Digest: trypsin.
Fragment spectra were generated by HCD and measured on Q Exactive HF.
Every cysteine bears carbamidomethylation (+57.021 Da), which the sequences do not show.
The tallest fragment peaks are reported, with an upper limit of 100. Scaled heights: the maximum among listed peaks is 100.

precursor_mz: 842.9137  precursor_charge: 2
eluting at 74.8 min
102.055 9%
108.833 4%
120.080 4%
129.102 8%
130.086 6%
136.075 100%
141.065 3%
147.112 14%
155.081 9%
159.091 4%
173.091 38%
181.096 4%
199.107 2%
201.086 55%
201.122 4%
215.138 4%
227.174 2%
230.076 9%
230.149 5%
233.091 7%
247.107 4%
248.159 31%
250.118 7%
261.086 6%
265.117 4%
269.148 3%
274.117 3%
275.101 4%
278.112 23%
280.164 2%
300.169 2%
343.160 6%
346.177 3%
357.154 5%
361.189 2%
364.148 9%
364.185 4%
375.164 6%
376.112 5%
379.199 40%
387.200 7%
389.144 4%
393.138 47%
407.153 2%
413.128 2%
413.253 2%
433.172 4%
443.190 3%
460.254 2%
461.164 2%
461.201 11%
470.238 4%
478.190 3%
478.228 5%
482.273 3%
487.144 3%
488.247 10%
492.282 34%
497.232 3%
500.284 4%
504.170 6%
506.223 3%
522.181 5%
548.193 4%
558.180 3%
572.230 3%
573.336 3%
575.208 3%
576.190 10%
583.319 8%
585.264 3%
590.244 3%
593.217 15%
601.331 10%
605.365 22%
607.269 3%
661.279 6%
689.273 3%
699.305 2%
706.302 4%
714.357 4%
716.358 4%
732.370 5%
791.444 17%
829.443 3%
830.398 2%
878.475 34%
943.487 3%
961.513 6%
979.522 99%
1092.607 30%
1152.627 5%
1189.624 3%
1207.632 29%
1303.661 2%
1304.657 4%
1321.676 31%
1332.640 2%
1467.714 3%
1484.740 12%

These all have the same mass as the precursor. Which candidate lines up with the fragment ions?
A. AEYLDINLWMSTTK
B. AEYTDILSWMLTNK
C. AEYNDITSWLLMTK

Candidate C: AEYNDITSWLLMTK. Matched b and y ion counts: 6 for A, 5 for B and 17 for C.

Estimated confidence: secure
Annotation: 147.112 y1; 248.159 y2; 379.199 y3; 492.282 y4; 605.365 y5; 791.444 y6; 878.475 y7; 979.522 y8; 1092.607 y9; 1207.632 y10; 1321.676 y11; 1484.740 y12; 201.086 b2; 364.148 b3; 478.190 b4; 593.217 b5; 706.302 b6; 129.102 y1-H2O; 130.086 y1-NH3; 230.149 y2-H2O; 361.189 y3-H2O; 961.513 y8-H2O; 1189.624 y10-H2O; 1303.661 y11-H2O; 1304.657 y11-NH3; 1467.714 y12-NH3; 461.164 b4-NH3; 575.208 b5-H2O; 576.190 b5-NH3; 689.273 b6-NH3; 173.091 a2; 215.138 internal IT; 227.174 internal LL; 230.076 internal ND; 250.118 internal YN-CO; 274.117 internal SW; 278.112 internal YN; 300.169 internal WL; 343.160 internal NDI; 346.177 internal LMT; 357.154 internal TSW-H2O; 375.164 internal TSW; 387.200 internal SWL; 389.144 internal EYN-H2O; 393.138 internal YND; 407.153 internal EYN; 413.253 internal WLL; 488.247 internal ITSW; 500.284 internal SWLL; 506.223 internal YNDI; 522.181 internal EYND; 102.055 Imm-E; 136.075 Imm-Y; 159.091 Imm-W